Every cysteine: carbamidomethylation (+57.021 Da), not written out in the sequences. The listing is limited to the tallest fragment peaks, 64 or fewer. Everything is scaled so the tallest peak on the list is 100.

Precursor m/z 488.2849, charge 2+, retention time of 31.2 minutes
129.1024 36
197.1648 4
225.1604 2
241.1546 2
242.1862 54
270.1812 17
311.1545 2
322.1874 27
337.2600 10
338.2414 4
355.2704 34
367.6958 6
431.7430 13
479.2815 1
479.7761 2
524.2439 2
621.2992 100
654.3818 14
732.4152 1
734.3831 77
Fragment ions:
m/z 225.1604: b2-NH3+
m/z 242.1862: b2+
m/z 270.1812: b5++
m/z 311.1545: y5++
m/z 322.1874: y2+
m/z 337.2600: b3-H2O+
m/z 338.2414: b3-NH3+
m/z 355.2704: b3+
m/z 367.6958: y6++
m/z 431.7430: y7++
m/z 479.2815: p-H2O++
m/z 479.7761: p-NH3++
m/z 524.2439: y4+
m/z 621.2992: y5+
m/z 654.3818: b6+
m/z 734.3831: y6+
Peptide: LKLPSDFR (confident, 99%)
Modified residues: none
Calculated monoisotopic mass: 974.5549 Da
Order taken from the database: F7-R8

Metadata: Fragmentation used: HCD. No biological sample was used; the peptides were synthesised.